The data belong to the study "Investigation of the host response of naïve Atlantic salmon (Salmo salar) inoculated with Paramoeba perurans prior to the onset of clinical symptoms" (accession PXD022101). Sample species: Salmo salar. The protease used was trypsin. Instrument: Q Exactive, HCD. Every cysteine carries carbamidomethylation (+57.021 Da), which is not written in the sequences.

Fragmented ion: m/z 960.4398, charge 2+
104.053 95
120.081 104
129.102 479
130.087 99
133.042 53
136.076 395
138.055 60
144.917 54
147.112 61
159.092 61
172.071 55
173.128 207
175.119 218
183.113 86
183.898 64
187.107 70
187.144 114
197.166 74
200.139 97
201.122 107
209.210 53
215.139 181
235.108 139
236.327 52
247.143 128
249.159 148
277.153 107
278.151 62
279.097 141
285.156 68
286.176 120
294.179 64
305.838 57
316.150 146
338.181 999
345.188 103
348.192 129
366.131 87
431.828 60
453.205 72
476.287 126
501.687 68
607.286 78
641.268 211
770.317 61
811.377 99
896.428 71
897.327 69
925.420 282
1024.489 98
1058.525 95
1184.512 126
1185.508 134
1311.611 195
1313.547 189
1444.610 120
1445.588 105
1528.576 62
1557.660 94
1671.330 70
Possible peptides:
* KAYLMECVNGIGMDYR - very strong
Molecular formula: C82H130N22O25S3; Precursor mass error: -4.6 ppm; Intensity explained: 56%; Backbone bonds with an ion: 12 of 15; Neutral mass: 1918.865 Da; Order not shown by the fragments: K1-A2, G10-I11, G12-M13
Peak identities: y2 at 338.181; imm. Y at 136.076; y8 at 925.420; y1 at 175.119; y5 at 641.268; y11 at 1313.547; int(YL-CO) at 249.159; int(DY) at 279.097; int(AY) at 235.108; y10 isotope at 1185.508; int(AYL) at 348.192; b4 at 476.287; y10 at 1184.512; y12 at 1444.610; int(YL) at 277.153; b3-H2O at 345.188; y7 at 811.377; y9 at 1024.489; b2 at 200.139; imm. M at 104.053; y13 at 1557.660; b2-NH3 at 183.113; y3 at 453.205; int(NGI) at 285.156; int(NG) at 172.071; imm. C(cam) at 133.042